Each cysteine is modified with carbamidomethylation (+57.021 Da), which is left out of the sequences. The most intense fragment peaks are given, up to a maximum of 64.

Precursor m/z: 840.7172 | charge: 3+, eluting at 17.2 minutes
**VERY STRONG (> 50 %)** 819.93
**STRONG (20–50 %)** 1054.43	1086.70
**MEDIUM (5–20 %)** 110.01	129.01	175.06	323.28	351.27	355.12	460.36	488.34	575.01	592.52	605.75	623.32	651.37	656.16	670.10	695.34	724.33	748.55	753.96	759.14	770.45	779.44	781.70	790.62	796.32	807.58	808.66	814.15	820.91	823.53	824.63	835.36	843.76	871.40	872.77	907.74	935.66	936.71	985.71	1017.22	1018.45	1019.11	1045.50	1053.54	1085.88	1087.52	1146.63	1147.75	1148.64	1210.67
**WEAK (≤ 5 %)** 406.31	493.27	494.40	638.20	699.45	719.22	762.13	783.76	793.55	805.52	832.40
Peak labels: y1 = 175.06, y9 = 1210.67, y10(2+) = 670.10, y12(2+) = 807.58, y15(2+) = 935.66, y16(2+) = 1017.22, y17(2+) = 1085.88, b4 = 351.27, b5 = 488.34, b6 = 651.37, b8 = 779.44, b12(2+) = 656.16, a4 = 323.28, a5 = 460.36, imm. H = 110.01
Proposed peptide: AAAHHYGAQCDKPNKEFM[+15.9949]LCR
Estimated confidence: near certain, 99%
Modifications: oxidation on M18 | Formula: C106H162N34O32S3 | Theoretical neutral mass: 2519.1257 Da | Precursor mass error: +1.6 ppm | Cleavages seen: 8 of 20 | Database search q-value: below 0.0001 | Order taken from the database: A1-H4, G7-A8, C10-D11, P13-C20

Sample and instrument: The digesting enzyme was trypsin. The instrument in this experiment was Orbitrap Eclipse. Expect fragment mass errors of up to 0.5 m/z.